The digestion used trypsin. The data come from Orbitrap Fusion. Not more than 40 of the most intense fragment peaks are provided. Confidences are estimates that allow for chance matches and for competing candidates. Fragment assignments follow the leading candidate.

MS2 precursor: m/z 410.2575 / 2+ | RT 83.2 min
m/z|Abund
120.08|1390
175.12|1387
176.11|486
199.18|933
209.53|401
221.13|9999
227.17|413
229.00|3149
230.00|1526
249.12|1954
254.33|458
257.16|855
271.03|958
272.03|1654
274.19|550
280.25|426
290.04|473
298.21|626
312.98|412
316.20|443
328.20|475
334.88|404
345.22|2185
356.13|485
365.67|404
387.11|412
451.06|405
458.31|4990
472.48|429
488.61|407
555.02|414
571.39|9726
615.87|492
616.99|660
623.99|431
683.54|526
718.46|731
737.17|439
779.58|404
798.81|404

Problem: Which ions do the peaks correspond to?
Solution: 120.08 -> immonium F, 175.12 -> y1+, 199.18 -> int. LL-CO, 221.13 -> a2+, 227.17 -> int. LL, 249.12 -> b2+, 257.16 -> y2-NH3+, 274.19 -> y2+, 298.21 -> int. LLA, 328.20 -> y3-NH3+, 345.22 -> y3+, 458.31 -> y4+, 571.39 -> y5+, 718.46 -> y6+

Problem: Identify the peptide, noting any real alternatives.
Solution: TFLLAVR
Confidence: 99%

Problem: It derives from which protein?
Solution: Uncharacterized protein (CHLRE_06g283800v5, A0A2K3DPU1), residues 540 to 546.

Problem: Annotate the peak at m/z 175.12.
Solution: The signal at m/z 175.12 corresponds to y1+, namely the last residue (R), charge 1+.